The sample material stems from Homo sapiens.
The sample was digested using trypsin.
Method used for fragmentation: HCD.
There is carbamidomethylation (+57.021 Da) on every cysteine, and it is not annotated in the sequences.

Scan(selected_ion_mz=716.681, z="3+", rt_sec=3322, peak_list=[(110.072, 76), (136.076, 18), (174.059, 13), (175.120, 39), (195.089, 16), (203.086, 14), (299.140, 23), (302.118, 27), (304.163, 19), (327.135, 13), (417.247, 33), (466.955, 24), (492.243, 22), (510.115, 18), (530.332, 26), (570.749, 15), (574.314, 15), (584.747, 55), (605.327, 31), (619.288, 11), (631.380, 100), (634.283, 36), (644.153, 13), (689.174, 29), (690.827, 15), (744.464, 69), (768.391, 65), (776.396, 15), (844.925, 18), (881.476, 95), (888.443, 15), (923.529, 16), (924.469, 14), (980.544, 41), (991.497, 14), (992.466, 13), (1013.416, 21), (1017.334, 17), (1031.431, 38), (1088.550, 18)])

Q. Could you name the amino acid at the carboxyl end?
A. R (arginine).

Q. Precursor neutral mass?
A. 2147.021 Da = 3 × (m/z − 1.00728).

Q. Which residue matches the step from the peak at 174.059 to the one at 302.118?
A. Difference 128.059, in line with glutamine (Q) (residue mass 128.059).

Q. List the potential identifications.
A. [Acetyl]-MQASHGETFHVLYLTTDR, high, 99%

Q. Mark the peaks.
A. imm(H) 110.07, imm(Y) 136.08, b1 174.06, y1 175.12, int(HG) 195.09, b2 302.12, y4 492.24, b10^2 584.75, y5 605.33, b11^2 634.28, b12^2 690.83, y6 768.39, y13^2 776.40, y14^2 844.93, y7 881.48, y15^2 888.44, y8 980.54, b9-18 1013.42, b9 1031.43

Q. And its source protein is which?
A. Semaphorin-7A (SEMA7A, O75326), residues 416 to 433.

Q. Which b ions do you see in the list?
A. b1, b2, b9, b10, b11 and b12.